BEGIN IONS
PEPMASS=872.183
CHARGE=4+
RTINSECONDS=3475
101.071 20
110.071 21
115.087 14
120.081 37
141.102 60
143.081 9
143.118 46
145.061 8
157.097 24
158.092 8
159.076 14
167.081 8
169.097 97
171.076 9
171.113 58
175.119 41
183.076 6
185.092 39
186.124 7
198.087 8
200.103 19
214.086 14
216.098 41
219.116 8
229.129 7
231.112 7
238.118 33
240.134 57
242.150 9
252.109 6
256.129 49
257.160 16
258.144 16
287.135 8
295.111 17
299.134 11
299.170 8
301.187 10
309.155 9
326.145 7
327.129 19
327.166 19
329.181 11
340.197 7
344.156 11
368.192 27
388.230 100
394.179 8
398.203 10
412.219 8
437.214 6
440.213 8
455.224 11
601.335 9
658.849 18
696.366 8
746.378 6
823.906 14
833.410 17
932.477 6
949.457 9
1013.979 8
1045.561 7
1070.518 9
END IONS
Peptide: VASPAAQSGAIFM(ox)VIENHGASDDRLVSAATDAAAR
P(correct): 85%
Other candidates: none close
Mods: oxidation on M13
Matched intensity: 60%
Bond coverage: 14 of 34
From protein: Copper chaperone PCu(A)C (D1114_16400, A0AAX1UHT2)
Species: Cereibacter sphaeroides
Observed mass: 3484.703 Da
Fragment matches:
y1: 175.12
y4: 388.23
y8: 746.38
y9: 833.41
y10: 932.48
y11: 1045.56
y12++: 601.34
y13++: 658.85
y17++: 823.91
y19++: 949.46
y20++: 1013.98
y21++: 1070.52
b2: 171.11
b3: 258.14
y1-NH3: 158.09
y2-NH3: 229.13
b3-H2O: 240.13
a2: 143.12
int. SGA-H2O: 198.09
int. SGA: 216.10
int. ASP-H2O: 238.12
int. GAI: 242.15
int. ASP: 256.13
int. AQS: 287.14
int. ASPA: 327.17
int. SGAI: 329.18
int. AQSG: 344.16
int. PAAQ: 368.19
int. FM(ox)V: 394.18
int. PAAQS: 455.22
Imm-Q: 101.07
Imm-H: 110.07
Imm-F: 120.08

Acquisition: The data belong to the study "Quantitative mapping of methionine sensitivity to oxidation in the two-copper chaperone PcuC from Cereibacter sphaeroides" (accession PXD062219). Source organism: Cereibacter sphaeroides. Purified PcuC oxidised with H2 18O2 or oxaziridine probe, trypsin/Lys-C digested, TMT 6-plex labelled and pooled, desalted; nano-LC C18 (PepMap) gradient, Q Exactive Plus DDA Top10. Recorded for this sample: material: purified recombinant protein (PcuC). Proteins were cut into peptides with trypsin.